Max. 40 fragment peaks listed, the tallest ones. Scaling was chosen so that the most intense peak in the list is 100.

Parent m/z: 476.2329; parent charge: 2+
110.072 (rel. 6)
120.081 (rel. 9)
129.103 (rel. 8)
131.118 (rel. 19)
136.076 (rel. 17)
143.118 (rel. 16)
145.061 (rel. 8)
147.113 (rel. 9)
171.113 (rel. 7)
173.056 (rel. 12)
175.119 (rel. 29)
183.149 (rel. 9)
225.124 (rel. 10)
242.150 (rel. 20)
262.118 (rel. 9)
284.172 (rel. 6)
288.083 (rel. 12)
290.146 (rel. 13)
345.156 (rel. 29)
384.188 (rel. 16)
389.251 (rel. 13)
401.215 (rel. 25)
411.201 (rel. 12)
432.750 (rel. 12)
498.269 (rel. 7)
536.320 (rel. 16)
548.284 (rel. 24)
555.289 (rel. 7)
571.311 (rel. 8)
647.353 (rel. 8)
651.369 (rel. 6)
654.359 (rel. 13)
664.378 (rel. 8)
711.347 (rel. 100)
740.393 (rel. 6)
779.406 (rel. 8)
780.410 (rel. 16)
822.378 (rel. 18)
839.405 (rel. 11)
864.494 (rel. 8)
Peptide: DGDQFTLR
Confidence: 0.99
Mods: none | Chemical formula: C40H62N12O15 | Precursor mass error: +5.8 ppm | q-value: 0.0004 | Measured neutral mass: 950.451 Da | Order taken from the database: D1-G2, T6-L7
Labelled peaks:
175.119 y1
536.320 y4
389.251 y3
288.083 b3
173.056 b2
120.081 imm(F)
145.061 a2
664.378 y5
779.406 y6
647.353 y5-NH3
Another precursor seems to contribute: LQYFPER/2 at m/z 476.75, with b2 242.150, y3 401.215, y4 548.284, y5 711.347, y6 839.405

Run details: The sample under study is from Moorella thermoacetica ATCC 39073. Sample conditions: strain: ATCC 39073. Protease used: trypsin. The peptide ions were fragmented by HCD; the mass spectrometer was Orbitrap Fusion Lumos.